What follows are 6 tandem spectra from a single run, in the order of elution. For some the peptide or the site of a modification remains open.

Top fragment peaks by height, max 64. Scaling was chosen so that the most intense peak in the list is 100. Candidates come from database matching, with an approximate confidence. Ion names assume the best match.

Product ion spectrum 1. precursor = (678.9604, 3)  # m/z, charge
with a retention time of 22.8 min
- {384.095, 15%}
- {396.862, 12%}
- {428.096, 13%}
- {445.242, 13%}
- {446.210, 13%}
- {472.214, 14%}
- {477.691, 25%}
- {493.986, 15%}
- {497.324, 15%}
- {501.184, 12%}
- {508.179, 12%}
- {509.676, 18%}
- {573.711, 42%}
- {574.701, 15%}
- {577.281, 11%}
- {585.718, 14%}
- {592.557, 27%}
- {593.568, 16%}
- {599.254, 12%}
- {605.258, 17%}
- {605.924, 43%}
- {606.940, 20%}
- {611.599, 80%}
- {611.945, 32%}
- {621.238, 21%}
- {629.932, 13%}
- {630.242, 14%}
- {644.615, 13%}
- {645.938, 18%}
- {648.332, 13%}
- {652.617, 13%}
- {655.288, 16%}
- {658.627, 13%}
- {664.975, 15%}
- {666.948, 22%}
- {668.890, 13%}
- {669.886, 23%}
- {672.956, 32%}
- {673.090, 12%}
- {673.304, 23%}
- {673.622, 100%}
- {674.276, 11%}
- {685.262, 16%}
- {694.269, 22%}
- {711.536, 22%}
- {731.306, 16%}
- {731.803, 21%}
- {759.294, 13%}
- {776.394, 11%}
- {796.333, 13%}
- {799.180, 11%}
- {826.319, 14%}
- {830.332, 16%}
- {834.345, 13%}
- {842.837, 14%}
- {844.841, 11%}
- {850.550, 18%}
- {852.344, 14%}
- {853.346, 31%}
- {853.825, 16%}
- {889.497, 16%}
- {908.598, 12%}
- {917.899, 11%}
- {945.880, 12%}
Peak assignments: -
Best match: none found

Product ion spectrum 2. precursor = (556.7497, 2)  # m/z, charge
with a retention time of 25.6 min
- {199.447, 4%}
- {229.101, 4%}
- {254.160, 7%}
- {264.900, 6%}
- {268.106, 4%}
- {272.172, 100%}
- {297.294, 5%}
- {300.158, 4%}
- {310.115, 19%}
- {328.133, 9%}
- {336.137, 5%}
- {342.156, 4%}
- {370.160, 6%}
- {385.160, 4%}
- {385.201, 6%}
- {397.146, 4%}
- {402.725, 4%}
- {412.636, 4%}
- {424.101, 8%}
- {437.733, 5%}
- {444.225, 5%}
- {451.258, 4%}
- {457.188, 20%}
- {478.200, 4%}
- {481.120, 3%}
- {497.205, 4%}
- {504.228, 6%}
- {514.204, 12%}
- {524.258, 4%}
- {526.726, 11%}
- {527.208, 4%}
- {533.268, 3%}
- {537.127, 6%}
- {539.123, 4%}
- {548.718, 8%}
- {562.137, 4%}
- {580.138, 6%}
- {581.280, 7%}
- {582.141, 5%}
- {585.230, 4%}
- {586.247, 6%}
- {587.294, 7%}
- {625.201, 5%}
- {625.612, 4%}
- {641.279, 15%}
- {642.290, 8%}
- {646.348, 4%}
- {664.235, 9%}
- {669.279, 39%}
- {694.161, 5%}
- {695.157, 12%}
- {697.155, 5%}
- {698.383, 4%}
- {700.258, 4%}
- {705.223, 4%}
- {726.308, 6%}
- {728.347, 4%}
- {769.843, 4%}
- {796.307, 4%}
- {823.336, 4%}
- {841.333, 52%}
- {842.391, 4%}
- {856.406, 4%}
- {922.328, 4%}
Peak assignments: 229.10 (a2), 254.16 (y2-H2O), 272.17 (y2), 310.12 (internal HGD), 328.13 (b3), 342.16 (internal GFH), 385.16 (b4), 444.23 (y4), 457.19 (internal FHGD), 581.28 (y5), 669.28 (b6), 726.31 (b7), 728.35 (y6), 841.33 (b8), 856.41 (y8)
Best match: C[+39.9949]IAGFHGDPR - more likely than not

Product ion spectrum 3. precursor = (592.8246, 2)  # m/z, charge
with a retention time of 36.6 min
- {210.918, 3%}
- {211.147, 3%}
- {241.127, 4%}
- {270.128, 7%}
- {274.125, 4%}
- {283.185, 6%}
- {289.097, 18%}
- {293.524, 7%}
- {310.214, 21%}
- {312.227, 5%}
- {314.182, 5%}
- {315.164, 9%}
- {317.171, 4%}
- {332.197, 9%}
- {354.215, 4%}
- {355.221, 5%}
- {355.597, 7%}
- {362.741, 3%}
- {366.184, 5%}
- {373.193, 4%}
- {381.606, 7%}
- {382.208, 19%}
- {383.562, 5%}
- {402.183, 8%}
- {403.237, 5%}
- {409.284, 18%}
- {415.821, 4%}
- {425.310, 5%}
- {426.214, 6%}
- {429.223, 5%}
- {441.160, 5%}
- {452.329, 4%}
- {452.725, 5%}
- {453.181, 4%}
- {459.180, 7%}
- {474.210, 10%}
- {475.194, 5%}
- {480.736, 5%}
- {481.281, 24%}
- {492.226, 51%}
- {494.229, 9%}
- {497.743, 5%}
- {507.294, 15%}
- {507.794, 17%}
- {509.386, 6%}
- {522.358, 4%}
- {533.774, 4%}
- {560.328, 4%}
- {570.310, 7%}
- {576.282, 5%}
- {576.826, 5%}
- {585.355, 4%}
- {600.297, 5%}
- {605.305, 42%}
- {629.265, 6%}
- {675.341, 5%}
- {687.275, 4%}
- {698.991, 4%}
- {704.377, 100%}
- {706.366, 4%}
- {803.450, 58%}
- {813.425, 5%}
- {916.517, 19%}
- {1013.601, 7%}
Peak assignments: 241.13 (a3), 274.13 (internal IC[+57.0215]), 289.10 (internal C[+57.0215]Q), 310.21 (internal PLV), 312.23 (internal LVV), 314.18 (y3-H2O), 315.16 (y3-NH3), 332.20 (y3), 354.22 (a4), 373.19 (internal VIC[+57.0215]), 382.21 (b4), 402.18 (internal IC[+57.0215]Q), 409.28 (internal PLVV), 475.19 (y4-NH3), 481.28 (b5), 492.23 (y4), 507.29 (y9 2+), 507.79 (y9 2+ isotope), 605.31 (y5), 704.38 (y6), 803.45 (y7), 916.52 (y8), 1013.60 (y9)
Best match: [+43.0058]-GAPLVVIC[+57.0215]QGK - highly likely
PTMs: carbamylation on the N-terminus and carbamidomethylation on C8
Formula: C51H89N15O15S
Precursor mass error: -3.1 ppm
Order taken from the database: G1-A2, Q9-K11

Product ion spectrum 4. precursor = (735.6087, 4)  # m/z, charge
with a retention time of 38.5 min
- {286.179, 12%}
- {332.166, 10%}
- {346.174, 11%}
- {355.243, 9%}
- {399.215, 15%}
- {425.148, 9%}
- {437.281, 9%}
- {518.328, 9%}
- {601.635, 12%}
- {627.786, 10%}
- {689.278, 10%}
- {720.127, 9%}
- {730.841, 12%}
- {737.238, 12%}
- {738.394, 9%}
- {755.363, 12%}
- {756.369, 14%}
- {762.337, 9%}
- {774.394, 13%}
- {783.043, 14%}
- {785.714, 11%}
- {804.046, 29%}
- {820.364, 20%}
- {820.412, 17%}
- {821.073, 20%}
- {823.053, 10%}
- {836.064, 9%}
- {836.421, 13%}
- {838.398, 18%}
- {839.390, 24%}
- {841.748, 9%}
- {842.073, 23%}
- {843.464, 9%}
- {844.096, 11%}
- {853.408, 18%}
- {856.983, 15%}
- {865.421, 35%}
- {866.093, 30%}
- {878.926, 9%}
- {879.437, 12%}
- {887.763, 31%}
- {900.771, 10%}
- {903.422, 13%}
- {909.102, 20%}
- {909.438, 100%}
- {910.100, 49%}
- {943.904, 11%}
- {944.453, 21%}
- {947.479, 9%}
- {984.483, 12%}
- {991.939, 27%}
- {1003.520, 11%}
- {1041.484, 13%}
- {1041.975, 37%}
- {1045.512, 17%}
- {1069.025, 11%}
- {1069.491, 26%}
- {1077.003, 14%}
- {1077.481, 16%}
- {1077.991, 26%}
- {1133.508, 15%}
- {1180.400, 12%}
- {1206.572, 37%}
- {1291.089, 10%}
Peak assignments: 346.17 (b3), 762.34 (y12 2+), 774.39 (y6-CH4SO), 804.05 (y21 3+), 838.40 (y6), 841.75 (y22 3+), 865.42 (y23 3+), 878.93 (b17-NH3 2+), 909.10 (y24 3+), 991.94 (y16 2+), 1041.48 (y17 2+), 1077.00 (y18 2+)
Best match: TLMALGSLAVTKN[+0.9840]DGHYRGDPNWFM[+15.9949]K - less likely; TLMALGSLAVTKNDGHYRGDPN[+0.9840]WFM[+15.9949]K - less likely

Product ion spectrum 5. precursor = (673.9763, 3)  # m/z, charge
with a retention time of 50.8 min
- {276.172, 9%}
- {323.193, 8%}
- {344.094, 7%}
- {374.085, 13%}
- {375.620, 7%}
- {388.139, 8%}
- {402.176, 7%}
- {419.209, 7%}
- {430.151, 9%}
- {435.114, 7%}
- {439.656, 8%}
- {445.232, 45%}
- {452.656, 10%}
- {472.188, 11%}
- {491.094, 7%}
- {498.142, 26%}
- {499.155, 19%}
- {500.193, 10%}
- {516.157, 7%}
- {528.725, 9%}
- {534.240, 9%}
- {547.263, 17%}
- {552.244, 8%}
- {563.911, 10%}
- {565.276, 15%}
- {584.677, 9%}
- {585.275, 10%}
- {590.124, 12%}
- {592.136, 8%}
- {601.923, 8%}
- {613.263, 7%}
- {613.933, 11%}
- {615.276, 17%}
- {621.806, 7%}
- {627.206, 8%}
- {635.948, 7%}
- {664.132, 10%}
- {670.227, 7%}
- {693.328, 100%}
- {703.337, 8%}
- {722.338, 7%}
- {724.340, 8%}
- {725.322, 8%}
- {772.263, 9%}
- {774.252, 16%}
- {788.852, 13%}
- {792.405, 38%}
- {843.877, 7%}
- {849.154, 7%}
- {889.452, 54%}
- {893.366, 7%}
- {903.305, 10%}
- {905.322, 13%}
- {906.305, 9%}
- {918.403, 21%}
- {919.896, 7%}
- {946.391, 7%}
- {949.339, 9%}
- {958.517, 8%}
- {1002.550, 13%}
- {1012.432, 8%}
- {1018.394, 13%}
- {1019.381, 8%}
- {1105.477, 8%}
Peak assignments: 419.21 (y3-NH3), 445.23 (y8 2+), 547.26 (y4-H2O), 565.28 (y4), 627.21 (b5), 693.33 (y6), 792.41 (y7), 889.45 (y8), 905.32 (b7), 918.40 (y15 2+), 1002.55 (y9), 1018.39 (b8)
Best match: LAM[+15.9949]QEFMILPVGAENFR with a calcium ion in place of two protons (+37.947 Da); the site is not settled - more likely than not; LAMQEFM[+15.9949]ILPVGAENFR, carrying a calcium ion in place of two protons (+37.947 Da) at an undetermined site - less likely

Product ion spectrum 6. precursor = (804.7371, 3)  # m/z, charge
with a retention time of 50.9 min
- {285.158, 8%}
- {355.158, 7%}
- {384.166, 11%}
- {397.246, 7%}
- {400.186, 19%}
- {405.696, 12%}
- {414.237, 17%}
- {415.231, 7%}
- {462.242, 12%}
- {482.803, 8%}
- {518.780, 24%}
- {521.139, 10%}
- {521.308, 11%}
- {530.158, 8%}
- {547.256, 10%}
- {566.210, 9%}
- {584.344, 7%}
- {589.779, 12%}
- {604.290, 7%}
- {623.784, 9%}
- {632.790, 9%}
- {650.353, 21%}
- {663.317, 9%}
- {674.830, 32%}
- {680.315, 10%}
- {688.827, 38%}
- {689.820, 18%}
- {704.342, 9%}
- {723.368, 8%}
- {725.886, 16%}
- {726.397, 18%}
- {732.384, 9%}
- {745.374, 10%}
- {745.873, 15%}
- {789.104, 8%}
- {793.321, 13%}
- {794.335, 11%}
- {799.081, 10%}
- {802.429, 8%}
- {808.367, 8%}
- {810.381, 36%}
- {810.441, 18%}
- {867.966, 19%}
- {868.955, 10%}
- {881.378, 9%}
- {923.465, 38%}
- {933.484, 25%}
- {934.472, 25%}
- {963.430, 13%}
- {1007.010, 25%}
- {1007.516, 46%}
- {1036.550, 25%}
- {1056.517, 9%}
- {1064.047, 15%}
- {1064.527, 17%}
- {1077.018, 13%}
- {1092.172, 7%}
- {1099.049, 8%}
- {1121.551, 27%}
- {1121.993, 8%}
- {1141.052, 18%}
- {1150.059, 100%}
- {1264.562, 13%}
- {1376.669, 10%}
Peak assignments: 285.16 (b3), 400.19 (b4), 405.70 (y6 2+), 414.24 (internal DGLK), 462.24 (y7 2+), 518.78 (y8 2+), 521.31 (y4), 547.26 (b5), 623.78 (b12-NH3 2+), 650.35 (y5), 680.32 (b13-NH3 2+), 688.83 (b13 2+), 745.37 (b14 2+), 745.87 (b14 2+ isotope), 793.32 (b7), 810.38 (y6), 810.44 (y14 2+), 867.97 (y15 2+), 923.47 (y7), 933.48 (y16 2+), 963.43 (b9), 1007.01 (y17 2+), 1007.52 (y17 2+ isotope), 1036.55 (y8), 1064.53 (y18 2+), 1121.55 (y19 2+), 1141.05 (y20-H2O 2+), 1150.06 (y20 2+), 1376.67 (b13)
Best match: IGNN[+0.9840]FMDGLKDGIILC[+57.0215]EFINK - highly likely; IGN[+0.9840]NFMDGLKDGIILC[+57.0215]EFINK - less likely
PTMs: deamidation on N4 and carbamidomethylation on C16
Formula: C107H170N26O33S2
Precursor mass error: +1.2 ppm
Order taken from the database: G8-L9, K10-I13, F18-K21

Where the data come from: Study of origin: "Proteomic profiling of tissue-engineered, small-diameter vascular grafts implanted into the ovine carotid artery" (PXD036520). The sample analysed here came from Ovis aries. Enzyme: trypsin. Which instrument? timsTOF Pro.